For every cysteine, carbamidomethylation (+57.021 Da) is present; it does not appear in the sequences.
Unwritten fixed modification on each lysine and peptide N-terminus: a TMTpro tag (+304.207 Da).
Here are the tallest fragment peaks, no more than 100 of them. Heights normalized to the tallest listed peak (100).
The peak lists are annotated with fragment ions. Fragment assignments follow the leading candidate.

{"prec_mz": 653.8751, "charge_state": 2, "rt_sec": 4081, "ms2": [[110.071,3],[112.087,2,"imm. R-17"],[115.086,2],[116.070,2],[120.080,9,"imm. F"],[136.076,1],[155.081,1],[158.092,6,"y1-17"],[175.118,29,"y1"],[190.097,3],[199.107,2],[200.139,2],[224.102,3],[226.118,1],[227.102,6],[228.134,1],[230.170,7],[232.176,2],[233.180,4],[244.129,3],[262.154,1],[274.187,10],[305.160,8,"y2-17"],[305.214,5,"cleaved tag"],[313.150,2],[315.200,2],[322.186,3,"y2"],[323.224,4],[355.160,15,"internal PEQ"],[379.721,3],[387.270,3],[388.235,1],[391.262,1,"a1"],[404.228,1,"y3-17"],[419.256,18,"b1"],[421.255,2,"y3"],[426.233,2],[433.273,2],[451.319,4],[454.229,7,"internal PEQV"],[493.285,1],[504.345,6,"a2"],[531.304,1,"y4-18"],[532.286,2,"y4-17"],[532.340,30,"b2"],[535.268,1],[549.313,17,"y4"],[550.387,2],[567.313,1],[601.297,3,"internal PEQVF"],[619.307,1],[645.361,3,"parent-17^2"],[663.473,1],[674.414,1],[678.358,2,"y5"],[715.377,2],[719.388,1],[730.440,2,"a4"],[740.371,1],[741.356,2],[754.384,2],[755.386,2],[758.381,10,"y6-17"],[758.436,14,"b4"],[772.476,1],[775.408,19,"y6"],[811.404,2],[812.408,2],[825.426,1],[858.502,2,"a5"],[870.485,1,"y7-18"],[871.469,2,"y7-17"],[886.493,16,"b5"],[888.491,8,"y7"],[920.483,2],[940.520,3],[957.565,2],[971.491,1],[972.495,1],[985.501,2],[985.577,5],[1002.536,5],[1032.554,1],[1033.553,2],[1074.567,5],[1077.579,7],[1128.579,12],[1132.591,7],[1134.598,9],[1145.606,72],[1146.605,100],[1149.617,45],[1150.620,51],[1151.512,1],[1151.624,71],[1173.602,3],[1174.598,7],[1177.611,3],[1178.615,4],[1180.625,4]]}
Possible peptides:
  NLPEQVFR - 0.99
Modifications: only the fixed ones | Chemical formula: C53[13C]7H96N14[15N]2O16 | Calculated mass: 1305.7366 Da | Mass error: -0.7 ppm | Bond coverage: 7 of 7 | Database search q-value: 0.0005 | From protein: Insulin-like growth factor-binding protein complex acid labile subunit (IGFALS, P35858) | Residues: 376-383 | Observed mass: 1305.736 Da | Order not shown by the fragments: none

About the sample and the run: The sample was sourced from Homo sapiens. The proteins had been digested by trypsin. Tandem mass spectra were obtained on Orbitrap Exploris 480 by means of HCD fragmentation.